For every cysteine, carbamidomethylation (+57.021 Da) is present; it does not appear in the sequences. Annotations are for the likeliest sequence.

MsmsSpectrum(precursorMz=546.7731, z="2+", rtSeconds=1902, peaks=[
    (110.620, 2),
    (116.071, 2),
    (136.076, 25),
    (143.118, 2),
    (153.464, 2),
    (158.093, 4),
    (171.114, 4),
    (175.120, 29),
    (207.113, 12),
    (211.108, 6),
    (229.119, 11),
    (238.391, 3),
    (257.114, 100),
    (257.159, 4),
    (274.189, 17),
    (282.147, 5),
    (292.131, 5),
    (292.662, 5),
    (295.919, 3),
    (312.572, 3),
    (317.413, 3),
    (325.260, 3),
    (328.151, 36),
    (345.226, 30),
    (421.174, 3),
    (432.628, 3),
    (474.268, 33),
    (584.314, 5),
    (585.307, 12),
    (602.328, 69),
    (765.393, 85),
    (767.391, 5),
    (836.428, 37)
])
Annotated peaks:
136.08: immonium Y
143.12: int. VA-CO
158.09: y1-NH3
171.11: int. VA
175.12: y1
229.12: a2
257.11: b2
257.16: y2-NH3
274.19: y2
292.13: int. YQ
292.66: y5-H2O++
328.15: b3
345.23: y3
421.17: int. YQE
474.27: y4
584.31: y5-H2O
585.31: y5-NH3
602.33: y5
765.39: y6
836.43: y7
Proposed sequence: [+42.0106]-DVAYQEAVR
Confidence in the match: very high, 99%
Modifications: acetylation on the N-terminus
Chemical formula: C47H73N13O17
Precursor neutral mass: 1091.532 Da
Residues the ladder does not order: D1-V2

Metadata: Derived from Homo sapiens. Enzyme: trypsin. Fragmentation type: HCD.